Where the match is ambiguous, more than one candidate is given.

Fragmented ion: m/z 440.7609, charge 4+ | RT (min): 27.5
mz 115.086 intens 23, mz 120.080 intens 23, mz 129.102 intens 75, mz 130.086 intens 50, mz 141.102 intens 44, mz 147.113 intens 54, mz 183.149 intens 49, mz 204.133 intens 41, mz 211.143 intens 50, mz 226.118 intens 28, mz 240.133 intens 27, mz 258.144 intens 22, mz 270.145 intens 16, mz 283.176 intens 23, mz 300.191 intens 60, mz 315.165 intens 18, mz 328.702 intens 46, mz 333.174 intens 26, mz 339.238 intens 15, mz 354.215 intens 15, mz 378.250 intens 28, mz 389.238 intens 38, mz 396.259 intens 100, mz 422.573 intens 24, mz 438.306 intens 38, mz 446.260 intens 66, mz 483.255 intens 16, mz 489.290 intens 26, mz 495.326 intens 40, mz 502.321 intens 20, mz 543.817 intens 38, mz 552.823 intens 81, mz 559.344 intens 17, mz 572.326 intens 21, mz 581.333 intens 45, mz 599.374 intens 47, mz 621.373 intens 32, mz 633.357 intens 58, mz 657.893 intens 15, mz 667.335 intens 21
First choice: K(cam)PIVPQKEPSPLLEK (about even); (cam)-KPIVPQKEPSPLLEK (less likely)
Peak assignments (best match): 147.11: y1, 389.24: y3, 502.32: y4, 599.37: y5, 300.19: y5++, 633.36: y11++, 422.57: y11+++, 283.18: b2, 396.26: b3, 495.33: b4, 489.29: b8++, 581.33: b10++, 129.10: y1-H2O, 130.09: y1-NH3, 258.14: y2-H2O, 378.25: b3-H2O, 572.33: b10-H2O++, 183.15: internal PI-CO, 211.14: internal PI, 226.12: internal PQ, 354.22: internal PQK, 483.26: internal PQKE, 667.34: internal PQKEPS

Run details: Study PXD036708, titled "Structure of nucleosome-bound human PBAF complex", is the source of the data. In terms of species, the sample is from Homo sapiens. Conditions of this sample: strain: Expi293F; material: purified recombinant PBAF complex bound to acetylated nucleosome; treatment: DSS cross-linking with ADP-BeF3. Peptides were produced with trypsin as the protease. Recorded with HCD fragmentation (instrument: Q Exactive).